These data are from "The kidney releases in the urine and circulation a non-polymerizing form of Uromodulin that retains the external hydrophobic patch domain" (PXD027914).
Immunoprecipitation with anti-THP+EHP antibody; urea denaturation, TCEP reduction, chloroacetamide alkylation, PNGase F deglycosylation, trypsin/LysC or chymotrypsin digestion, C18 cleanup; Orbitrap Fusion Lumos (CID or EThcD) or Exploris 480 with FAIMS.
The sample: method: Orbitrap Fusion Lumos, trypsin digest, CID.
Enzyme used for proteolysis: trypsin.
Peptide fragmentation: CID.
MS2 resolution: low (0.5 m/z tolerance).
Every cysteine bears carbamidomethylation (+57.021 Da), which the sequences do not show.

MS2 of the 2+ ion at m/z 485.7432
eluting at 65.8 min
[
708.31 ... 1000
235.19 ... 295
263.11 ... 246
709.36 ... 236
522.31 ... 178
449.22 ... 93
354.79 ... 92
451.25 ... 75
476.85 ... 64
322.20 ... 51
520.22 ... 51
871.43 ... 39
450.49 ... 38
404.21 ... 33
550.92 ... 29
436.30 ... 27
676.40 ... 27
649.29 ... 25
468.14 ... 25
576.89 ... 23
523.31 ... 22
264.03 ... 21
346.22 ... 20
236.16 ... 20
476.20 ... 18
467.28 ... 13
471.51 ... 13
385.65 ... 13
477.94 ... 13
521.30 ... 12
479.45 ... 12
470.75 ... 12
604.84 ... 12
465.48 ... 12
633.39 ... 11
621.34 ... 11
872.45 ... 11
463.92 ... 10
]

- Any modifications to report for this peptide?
  Nope.

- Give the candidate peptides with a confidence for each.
  VYWAEFR
Probability correct: 0.99

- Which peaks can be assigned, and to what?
  y_2 at 322.20, y_3 at 451.25, y_4 at 522.31, y_5 at 708.31, y_5^2 at 354.79, y_6 at 871.43, y_6^2 at 436.30, b_2 at 263.11, b_3 at 449.22, b_4 at 520.22, b_5 at 649.29, a_2 at 235.19, p-H2O^2 at 476.85, b_4 13C at 521.30, y_4 13C at 523.31, y_5 13C at 709.36, y_6 13C at 872.45

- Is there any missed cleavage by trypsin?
  Missed sites: 0.

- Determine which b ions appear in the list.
  b2, b3, b4 and b5.

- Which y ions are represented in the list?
  y2, y3, y4, y5 and y6.

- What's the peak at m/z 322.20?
  The peak at m/z 322.20 belongs to y_2, i.e. the last 2 residues (FR), charge 1+.